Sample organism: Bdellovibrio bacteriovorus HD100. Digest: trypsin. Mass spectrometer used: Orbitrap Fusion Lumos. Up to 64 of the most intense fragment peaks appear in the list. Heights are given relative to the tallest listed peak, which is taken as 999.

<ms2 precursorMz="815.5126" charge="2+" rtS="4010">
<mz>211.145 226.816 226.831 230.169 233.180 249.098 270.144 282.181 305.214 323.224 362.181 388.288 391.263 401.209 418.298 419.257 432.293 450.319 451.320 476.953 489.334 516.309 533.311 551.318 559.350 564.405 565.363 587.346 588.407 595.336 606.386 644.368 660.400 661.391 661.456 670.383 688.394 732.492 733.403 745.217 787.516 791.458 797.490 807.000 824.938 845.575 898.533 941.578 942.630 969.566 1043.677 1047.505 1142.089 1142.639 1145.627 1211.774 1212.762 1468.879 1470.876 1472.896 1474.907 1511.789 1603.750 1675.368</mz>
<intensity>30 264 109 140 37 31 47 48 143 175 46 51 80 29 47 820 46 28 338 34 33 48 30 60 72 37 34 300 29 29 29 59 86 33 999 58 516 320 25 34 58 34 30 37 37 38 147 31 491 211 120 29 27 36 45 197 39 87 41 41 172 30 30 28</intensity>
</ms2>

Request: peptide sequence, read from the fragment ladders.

Precursor neutral mass is 1629.011 Da (m/z 815.5126, charge state 2+).

y ladder (C-terminus first), start = water + proton (19.018):
y1 451.320: +432.302 = K(+304.21)
y2 564.405: +113.085 = L/I
y3 661.456: +97.051 = P
y4 732.492: +71.036 = A
y5 845.575: +113.083 = L/I
y6 942.630: +97.055 = P
y7 1043.677: +101.047 = T
y9 1211.774: +168.097 = maybe A + P; order not shown
What remains between the final y ion and the whole peptide (MH+)? 418.24 = N with the terminal +304.21

b series, reading in from the N-terminus, initial value a proton (1.007):
b1 419.257: +418.250 = N with the terminal +304.21
b2 516.309: +97.052 = P
b3 587.346: +71.037 = A
b4 688.394: +101.048 = T
b6 898.533: +210.139 = maybe L/I + P; order not shown
b7 969.566: +71.033 = A
Mass difference, last b ion to MH+ minus H2O: 642.44 = residues left unassigned

Spectrum assigned to [TMTpro]-NPATPLAPLK[TMTpro] (calc. 1629.011 Da). These steps cannot tell L from I.

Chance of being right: 99%
Assignments: 451.320 = y1 | 564.405 = y2 | 661.456 = y3 | 732.492 = y4 | 845.575 = y5 | 942.630 = y6 | 1043.677 = y7 | 1211.774 = y9 | 606.386 = y9^2 | 419.257 = b1 | 516.309 = b2 | 587.346 = b3 | 688.394 = b4 | 898.533 = b6 | 969.566 = b7 | 670.383 = b4-H2O | 391.263 = a1 | 559.350 = a3 | 660.400 = a4 | 941.578 = a7 | 807.000 = parent-NH3^2 | 211.145 = internal PL | 270.144 = internal PAT | 282.181 = internal PLA | 551.318 = internal PATPLA | 305.214 = intact tag